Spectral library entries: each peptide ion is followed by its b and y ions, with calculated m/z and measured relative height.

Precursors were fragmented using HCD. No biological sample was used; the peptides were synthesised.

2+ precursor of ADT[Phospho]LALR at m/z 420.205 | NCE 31
175.119	230	y1
187.071	170	b2
236.666	80	y4++
288.203	190	y2
359.240	999	y3
368.085	70	b3
472.324	529	y4

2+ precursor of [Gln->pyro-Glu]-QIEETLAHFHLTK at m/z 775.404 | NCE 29
147.113	210	y1
225.123	140	b2
248.160	639	y2
354.166	320	b3
361.245	350	y3
391.719	30	y6++
427.238	20	y7++
483.209	210	b4
483.780	60	y8++
498.303	360	y4
534.303	290	y9++
584.256	430	b5
595.285	410	b10++
598.825	240	y10++
645.372	400	y5
651.828	150	b11++
663.346	210	y11++
702.351	220	b12++
768.377	90	b7
782.431	609	y6
853.468	999	y7
905.436	240	b8
966.552	470	y8
1052.505	190	b9
1067.600	300	y9
1189.564	320	b10
1196.642	320	y10
1302.648	230	b11
1403.695	60	b12

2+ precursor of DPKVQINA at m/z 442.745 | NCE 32
204.098	350	y2
213.087	100	b2
284.658	140	b5++
317.182	20	y3
341.182	160	b3
385.232	30	y7++
440.250	300	b4
568.309	999	b5
672.404	40	y6
681.393	500	b6

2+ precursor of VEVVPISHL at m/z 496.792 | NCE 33
132.102	20	y1
229.118	999	b2
269.161	280	y2
283.668	130	y5++
328.187	390	b3
356.193	340	y3
427.255	10	b4
469.277	50	y4
566.330	999	y5
665.398	210	y6
764.466	170	y7
893.509	60	y8

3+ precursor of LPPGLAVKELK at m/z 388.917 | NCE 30
147.113	200	y1
211.144	110	b2
259.171	10	y4++
260.197	250	y2
308.705	10	y5++
344.224	10	y6++
365.218	60	b4
389.239	130	y3
400.766	40	y7++
429.276	80	y8++
453.276	40	b9++
477.803	999	y9++
478.302	509	b5
517.334	190	y4
526.329	340	y10++
616.403	100	y5
687.440	180	y6
800.524	90	y7
857.545	250	y8
905.545	20	b9
954.598	70	y9

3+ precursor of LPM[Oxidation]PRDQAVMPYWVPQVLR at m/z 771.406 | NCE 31
175.119	70	y1
211.144	20	b2
306.695	120	y5++
356.229	20	y6++
387.271	20	y3
427.713	20	b7++
463.232	210	b8++
512.766	260	b9++
515.330	40	y4
578.286	100	b10++
579.327	180	y9++
612.383	999	y5
626.812	70	b11++
644.847	60	y10++
708.344	40	b12++
711.451	280	y6
726.360	10	b6
801.384	30	b13++
850.918	10	b14++
854.419	30	b7
897.531	490	y7
925.456	130	b8
978.020	50	y16++
1024.524	290	b9
1051.537	30	y17++
1060.594	190	y8
1155.565	360	b10
1157.647	819	y9
1288.687	80	y10
1415.681	60	b12

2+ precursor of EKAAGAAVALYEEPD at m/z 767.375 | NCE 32
134.045	50	y1
231.098	999	y2
258.145	10	b2
329.182	20	b3
360.140	20	y3
385.214	10	b9++
528.278	20	b6
599.315	30	b7
698.383	60	b8
769.420	60	b9
882.504	90	b10
1045.568	30	b11
1174.610	40	b12
1303.653	60	b13